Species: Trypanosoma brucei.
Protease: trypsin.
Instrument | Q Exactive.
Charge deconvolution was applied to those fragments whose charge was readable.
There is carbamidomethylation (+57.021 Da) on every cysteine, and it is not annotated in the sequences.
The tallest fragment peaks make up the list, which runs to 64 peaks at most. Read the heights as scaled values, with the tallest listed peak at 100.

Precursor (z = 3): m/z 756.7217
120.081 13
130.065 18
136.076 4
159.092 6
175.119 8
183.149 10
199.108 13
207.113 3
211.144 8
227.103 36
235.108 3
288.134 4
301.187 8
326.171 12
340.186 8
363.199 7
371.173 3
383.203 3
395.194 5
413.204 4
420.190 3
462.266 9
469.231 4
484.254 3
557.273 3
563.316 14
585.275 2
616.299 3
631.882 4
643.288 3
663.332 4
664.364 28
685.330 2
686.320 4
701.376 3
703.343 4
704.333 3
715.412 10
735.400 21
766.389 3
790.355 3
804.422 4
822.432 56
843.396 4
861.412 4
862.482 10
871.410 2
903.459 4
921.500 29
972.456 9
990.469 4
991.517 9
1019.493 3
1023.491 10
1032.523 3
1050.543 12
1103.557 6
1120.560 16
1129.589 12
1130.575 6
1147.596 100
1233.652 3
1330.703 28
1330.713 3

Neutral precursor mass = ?
Multiplying (m/z − 1.00728) by 3 gives a neutral mass of 2267.143 Da.

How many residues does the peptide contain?
Residue count: 21.

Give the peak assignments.
175.119 y1 +R | 363.199 y3 +ST | 462.266 y4 +V | 563.316 y5 +T | 664.364 y6 +T | 735.400 y7 +A | 822.432 y8 +S | 921.500 y9 +V | 1050.543 y10 +E | 1147.596 y11 +P | 235.108 b2 +FS | 420.190 b4 +AN | 804.422 y8-H2O | 1032.523 y10-H2O | 1129.589 y11-H2O | 1130.575 y11-NH3 | 288.134 b3-H2O | 703.343 b7-H2O | 990.469 b9-H2O | 1103.557 b10-H2O | 207.113 a2 | 183.149 internal LP-CO | 199.108 internal PE-CO | 211.144 internal LP | 227.103 internal PE | 326.171 internal PEV | 340.186 internal LPE | 413.204 internal PEVS | 120.081 Imm-F | 159.092 Imm-W

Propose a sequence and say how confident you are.
* FSANSLTWTLPEVSATTVSTR	99%

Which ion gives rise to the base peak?
The peak at m/z 1147.596 is the ion y11, which here means the last 11 residues (PEVSATTVSTR), charge 1+.

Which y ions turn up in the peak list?
y1, y3, y4, y5, y6, y7, y8, y9, y10 and y11.

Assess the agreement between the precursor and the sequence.
The error is 0.0 ppm, given a calculated m/z of 756.7217.

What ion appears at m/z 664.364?
m/z 664.364 = y6; the last 6 residues (TTVSTR), charge 1+.